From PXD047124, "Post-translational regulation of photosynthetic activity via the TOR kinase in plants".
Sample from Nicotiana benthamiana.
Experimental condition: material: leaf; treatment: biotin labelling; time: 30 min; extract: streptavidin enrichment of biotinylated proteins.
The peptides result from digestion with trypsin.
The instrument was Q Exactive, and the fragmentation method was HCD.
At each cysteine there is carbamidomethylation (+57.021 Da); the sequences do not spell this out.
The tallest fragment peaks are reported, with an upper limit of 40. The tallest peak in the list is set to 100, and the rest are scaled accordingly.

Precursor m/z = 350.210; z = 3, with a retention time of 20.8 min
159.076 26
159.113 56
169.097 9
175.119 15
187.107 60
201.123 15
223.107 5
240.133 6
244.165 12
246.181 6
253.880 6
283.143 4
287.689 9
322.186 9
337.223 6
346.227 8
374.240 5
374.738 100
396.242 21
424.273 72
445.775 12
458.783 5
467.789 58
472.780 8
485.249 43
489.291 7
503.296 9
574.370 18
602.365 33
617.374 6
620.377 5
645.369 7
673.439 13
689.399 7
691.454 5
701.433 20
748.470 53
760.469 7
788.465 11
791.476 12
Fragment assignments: 175.12 [y(1) +R], 602.37 [y(5)], 701.43 [y(6) +V], 788.47 [y(7) +S], 617.37 [b(6)]
Best hit: FLSVIGEKR
Match probability: 75%
Neutral mass: 1047.608 Da